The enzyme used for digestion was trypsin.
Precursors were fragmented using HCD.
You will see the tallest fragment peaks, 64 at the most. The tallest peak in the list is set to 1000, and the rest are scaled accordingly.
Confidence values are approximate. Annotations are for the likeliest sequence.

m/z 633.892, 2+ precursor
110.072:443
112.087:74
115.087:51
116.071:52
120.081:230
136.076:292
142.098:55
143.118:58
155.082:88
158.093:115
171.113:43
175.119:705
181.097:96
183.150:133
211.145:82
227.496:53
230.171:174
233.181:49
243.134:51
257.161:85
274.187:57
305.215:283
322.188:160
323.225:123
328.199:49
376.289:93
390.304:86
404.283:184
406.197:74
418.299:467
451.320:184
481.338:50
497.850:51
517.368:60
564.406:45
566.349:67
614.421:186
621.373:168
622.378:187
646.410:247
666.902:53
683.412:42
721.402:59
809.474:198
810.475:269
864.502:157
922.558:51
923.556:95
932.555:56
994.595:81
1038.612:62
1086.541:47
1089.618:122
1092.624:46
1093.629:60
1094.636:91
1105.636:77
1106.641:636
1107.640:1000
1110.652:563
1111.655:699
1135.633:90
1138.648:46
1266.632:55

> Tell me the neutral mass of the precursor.
1265.769 Da, the result of (m/z minus 1.00728) times 2.

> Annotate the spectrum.
- y1, 175.119
- Imm-Y, 136.076
- intact tag, 305.215
- b3, 646.410
- b4, 809.474
- b1, 404.283
- y5, 621.373
- y1-NH3, 158.093
- a1, 376.289
- y2-NH3, 257.161
- Imm-R-NH3, 112.087
- LEY internal, 406.197
- b2, 517.368
- y2, 274.187
- b5, 922.558
- y3-NH3, 328.199

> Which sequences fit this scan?
[TMTpro]-VLEYLAVR
Confidence in the match: 99%
Close rivals: none found

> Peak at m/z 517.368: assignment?
Assignment for m/z 517.368: b2, i.e. the first 2 residues (VL), charge 1+.